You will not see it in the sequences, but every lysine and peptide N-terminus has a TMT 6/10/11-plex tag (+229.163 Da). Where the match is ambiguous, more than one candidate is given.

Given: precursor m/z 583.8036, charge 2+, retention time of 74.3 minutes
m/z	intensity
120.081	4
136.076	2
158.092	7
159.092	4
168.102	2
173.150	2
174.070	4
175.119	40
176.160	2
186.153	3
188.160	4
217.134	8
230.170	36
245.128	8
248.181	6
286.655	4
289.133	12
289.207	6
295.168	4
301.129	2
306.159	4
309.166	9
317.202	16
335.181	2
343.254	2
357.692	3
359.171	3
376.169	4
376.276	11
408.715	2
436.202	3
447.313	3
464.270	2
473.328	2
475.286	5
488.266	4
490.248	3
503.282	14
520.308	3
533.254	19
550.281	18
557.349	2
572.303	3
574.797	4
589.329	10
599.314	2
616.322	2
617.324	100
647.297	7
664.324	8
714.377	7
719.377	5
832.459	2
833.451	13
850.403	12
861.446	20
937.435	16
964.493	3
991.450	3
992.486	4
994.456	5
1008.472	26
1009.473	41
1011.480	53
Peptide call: SWNPFMR
Estimated probability: 99%
Other candidates: none
Calculated mass: 1165.5905 Da; Precursor mass error: +1.8 ppm; Bonds covered: 6 of 6; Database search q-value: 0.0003; Order not fixed by the main ion series: none
Assigned peaks: 175.119: y1; 306.159: y2; 550.281: y4; 664.324: y5; 850.403: y6; 317.202: b1; 503.282: b2; 617.324: b3; 714.377: b4; 861.446: b5; 992.486: b6; 158.092: y1-NH3; 289.133: y2-NH3; 436.202: y3-NH3; 533.254: y4-NH3; 647.297: y5-NH3; 599.314: b3-H2O; 289.207: a1; 475.286: a2; 589.329: a3; 833.451: a5; 964.493: a6; 574.797: prec-H2O++; 217.134: internal PF-CO; 245.128: internal PF; 301.129: internal WN; 359.171: internal NPF; 376.169: internal PFM; 120.081: immonium F; 159.092: immonium W; 230.170: cleaved tag

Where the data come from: organism=Drosophila melanogaster. Enzyme used for proteolysis: trypsin. Run on Orbitrap Fusion, fragmented with HCD.